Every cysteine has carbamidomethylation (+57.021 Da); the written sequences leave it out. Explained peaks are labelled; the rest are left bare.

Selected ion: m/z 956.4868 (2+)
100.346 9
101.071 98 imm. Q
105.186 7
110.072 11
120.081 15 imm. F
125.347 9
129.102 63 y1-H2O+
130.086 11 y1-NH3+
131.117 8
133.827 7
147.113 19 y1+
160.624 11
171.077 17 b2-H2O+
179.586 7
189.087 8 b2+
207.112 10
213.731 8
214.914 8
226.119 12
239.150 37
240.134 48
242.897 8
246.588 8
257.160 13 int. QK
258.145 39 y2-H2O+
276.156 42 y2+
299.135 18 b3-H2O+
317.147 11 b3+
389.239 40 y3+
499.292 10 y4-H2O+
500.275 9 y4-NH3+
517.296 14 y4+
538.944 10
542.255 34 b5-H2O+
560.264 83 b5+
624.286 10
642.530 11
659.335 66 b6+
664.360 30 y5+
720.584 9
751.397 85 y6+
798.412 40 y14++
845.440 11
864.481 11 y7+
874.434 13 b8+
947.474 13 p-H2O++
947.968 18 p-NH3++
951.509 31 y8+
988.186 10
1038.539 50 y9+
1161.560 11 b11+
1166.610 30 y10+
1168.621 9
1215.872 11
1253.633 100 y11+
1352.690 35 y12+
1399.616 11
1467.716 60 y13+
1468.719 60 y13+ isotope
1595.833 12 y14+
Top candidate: STQKDVSQSSISFQIEK
Estimated probability: 99%
Mods: none
Molecular formula: C81H134N22O31
Monoisotopic mass: 1910.9585 Da
Error: +0.3 ppm
Explained intensity: 80%
Cleavages seen: 15 of 16
Protein: Semenogelin-2 (SEMG2, Q02383)
Protein positions: 484-500
Neutral mass: 1910.959 Da
Residues the ladder does not order: S1-T2

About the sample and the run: Origin (species): Homo sapiens. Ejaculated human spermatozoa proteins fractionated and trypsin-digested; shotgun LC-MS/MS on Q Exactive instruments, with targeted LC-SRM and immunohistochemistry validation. Sample details: material: ejaculated spermatozoa. Digestion enzyme: trypsin. Dissociation method: HCD.